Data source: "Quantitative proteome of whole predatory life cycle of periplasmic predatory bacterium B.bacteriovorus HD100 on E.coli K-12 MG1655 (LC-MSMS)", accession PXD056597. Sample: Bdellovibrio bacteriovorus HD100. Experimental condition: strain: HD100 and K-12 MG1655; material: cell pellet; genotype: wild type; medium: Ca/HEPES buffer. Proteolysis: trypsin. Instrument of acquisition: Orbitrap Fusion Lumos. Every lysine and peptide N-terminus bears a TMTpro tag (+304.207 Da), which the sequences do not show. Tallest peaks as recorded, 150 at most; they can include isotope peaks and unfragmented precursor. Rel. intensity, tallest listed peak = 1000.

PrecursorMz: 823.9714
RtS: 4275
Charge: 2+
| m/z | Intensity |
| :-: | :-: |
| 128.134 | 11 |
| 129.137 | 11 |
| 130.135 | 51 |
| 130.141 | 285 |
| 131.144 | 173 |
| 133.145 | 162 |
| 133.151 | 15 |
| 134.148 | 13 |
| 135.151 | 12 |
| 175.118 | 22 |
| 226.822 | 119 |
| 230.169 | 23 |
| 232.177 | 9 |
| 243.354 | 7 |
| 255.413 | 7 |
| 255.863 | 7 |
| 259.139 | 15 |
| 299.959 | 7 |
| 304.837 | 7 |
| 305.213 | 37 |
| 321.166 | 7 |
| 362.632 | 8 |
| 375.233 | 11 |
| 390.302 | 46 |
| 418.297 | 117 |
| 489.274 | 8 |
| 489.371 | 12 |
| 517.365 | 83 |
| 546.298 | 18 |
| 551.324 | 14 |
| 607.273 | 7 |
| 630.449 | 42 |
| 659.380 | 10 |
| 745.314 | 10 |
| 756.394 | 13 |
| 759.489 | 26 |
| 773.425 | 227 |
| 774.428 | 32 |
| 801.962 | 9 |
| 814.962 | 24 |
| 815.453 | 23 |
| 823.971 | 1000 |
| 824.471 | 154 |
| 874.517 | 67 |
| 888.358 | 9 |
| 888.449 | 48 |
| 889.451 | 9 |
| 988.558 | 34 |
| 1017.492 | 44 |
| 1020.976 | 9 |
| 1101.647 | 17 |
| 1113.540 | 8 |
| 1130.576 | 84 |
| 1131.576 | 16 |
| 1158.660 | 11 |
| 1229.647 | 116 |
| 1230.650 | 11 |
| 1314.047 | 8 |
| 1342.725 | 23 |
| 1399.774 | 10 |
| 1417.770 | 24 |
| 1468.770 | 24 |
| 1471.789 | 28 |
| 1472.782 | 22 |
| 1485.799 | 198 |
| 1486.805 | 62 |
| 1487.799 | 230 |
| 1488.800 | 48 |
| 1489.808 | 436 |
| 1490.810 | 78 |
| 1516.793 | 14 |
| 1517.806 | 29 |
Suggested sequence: LVIEDNLGNVTR, very strong, 99%
Mods: only the fixed ones
Elemental formula: C65[13C]7H124N18[15N]2O23
Calculated monoisotopic mass: 1645.9324 Da
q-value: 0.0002
Taxon: Bdellovibrio bacteriovorus
Assignments:
ion	m/z
tag reporter	128.13
tag reporter	129.14
tag reporter	130.14
tag reporter	130.14
tag reporter	131.14
tag reporter	133.15
tag reporter	133.15
tag reporter	134.15
tag reporter	135.15
y1	175.12
y2-NH3	259.14
cleaved tag	305.21
y3	375.23
a1	390.30
b1	418.30
y4	489.27
a2	489.37
b2	517.37
y5	546.30
b3	630.45
y6	659.38
y7-NH3	756.39
b4	759.49
y7	773.43
y7 iso1	774.43
precursor-H2O²⁺	814.96
precursor-NH3²⁺	815.45
precursor²⁺	823.97
precursor²⁺ iso1	824.47
b5	874.52
y8	888.45
y8 iso1	889.45
b6	988.56
y9	1017.49
b7	1101.65
y10-NH3	1113.54
y10	1130.58
y10 iso1	1131.58
b8	1158.66
y11	1229.65
y11 iso1	1230.65